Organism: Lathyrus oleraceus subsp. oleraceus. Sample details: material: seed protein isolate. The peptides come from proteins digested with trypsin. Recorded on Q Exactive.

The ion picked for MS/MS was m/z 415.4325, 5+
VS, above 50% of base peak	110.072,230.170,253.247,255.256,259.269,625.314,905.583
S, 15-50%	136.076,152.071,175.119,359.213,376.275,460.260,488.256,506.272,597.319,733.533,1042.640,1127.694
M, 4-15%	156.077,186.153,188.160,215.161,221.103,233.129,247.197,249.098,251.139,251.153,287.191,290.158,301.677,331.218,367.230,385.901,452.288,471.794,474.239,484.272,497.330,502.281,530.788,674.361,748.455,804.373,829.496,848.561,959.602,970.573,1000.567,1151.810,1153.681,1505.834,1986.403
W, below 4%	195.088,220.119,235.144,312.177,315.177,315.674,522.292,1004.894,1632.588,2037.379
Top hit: unassigned